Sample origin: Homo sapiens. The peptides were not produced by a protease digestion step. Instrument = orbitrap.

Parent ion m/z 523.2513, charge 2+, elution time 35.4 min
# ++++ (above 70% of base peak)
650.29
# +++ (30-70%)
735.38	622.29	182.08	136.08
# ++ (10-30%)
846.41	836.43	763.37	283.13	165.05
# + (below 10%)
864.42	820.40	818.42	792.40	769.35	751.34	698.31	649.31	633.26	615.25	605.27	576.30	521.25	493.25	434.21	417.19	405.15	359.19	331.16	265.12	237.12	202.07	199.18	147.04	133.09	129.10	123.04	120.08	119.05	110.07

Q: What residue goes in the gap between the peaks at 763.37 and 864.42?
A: Measured gap 101.05 versus residue mass 101.05: a match to threonine (T).

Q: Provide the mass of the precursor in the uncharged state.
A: 1044.488 Da, from (m/z − 1.00728) × 2.

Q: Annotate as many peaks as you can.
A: y1+ +Y 182.08 | y2+ +T 283.13 | b4+ 434.21 | b5+ +S 521.25 | b6+ +E 650.29 | b7+ +I 763.37 | b8+ +T 864.42 | y2-H2O+ 265.12 | b4-NH3+ 417.19 | b6-NH3+ 633.26 | b8-H2O+ 846.41 | a5+ 493.25 | a6+ 622.29 | a7+ 735.38 | a8+ 836.43 | imm(Y) 136.08

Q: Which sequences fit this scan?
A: GGYRSEITY, high

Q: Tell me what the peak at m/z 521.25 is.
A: The peak at m/z 521.25 is the ion b5+, which here means the first 5 residues (GGYRS), charge 1+.

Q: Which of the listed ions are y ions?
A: y1 and y2.

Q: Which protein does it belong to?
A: ATP-dependent RNA helicase DHX29 (DHX29, Q7Z478), residues 1152 to 1160.